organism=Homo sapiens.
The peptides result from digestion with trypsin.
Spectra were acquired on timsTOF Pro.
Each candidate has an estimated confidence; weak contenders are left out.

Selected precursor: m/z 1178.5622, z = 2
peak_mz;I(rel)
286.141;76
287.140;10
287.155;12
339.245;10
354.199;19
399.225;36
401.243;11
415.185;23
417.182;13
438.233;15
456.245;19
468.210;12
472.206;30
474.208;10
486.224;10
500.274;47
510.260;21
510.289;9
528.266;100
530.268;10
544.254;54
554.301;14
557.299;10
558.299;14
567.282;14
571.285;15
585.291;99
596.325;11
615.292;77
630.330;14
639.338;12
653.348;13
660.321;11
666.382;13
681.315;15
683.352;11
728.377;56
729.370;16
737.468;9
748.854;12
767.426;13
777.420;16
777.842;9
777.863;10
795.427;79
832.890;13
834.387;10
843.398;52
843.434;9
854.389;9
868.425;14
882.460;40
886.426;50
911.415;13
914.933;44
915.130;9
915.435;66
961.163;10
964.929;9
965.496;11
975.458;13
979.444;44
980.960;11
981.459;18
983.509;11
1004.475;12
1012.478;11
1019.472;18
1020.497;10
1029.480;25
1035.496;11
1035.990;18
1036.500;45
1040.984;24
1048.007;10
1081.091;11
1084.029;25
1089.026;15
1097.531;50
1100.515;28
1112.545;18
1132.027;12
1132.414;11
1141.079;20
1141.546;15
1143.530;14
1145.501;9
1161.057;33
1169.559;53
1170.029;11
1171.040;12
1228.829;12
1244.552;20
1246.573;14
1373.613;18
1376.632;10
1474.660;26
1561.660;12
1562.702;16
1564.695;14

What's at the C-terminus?
That is glycine (G).

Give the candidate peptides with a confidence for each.
GVEIEGPLSTETNWDIAHMISG (confidence 0.99)

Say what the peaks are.
544.254 y5, 615.292 y6, 728.377 y7, 843.398 y8, 1029.480 y9, 1143.530 y10, 1244.552 y11, 1373.613 y12, 1474.660 y13, 886.426 y16++, 914.933 y17++, 979.444 y18++, 1035.990 y19++, 1100.515 y20++, 286.141 b3, 399.225 b4, 528.266 b5, 585.291 b6, 795.427 b8, 882.460 b9, 983.509 b10, 1112.545 b11, 975.458 b18++, 1040.984 b19++, 1097.531 b20++, 1141.546 y21-NH3++, 510.260 b5-H2O, 567.282 b6-H2O, 777.420 b8-H2O, 965.496 b10-H2O, 1089.026 b20-NH3++, 1132.027 b21-H2O++, 500.274 a5, 767.426 a8, 1169.559 prec-H2O++, 1170.029 prec-NH3++, 915.435 y17++ 13C

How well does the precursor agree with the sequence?
Computed m/z 1178.5599, giving +1.9 ppm error.

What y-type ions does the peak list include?
y5, y6, y7, y8, y9, y10, y11, y12, y13, y16, y17, y18, y19 and y20.

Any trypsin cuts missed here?
The peptide contains none.

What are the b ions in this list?
b3, b4, b5, b6, b8, b9, b10, b11, b18, b19 and b20.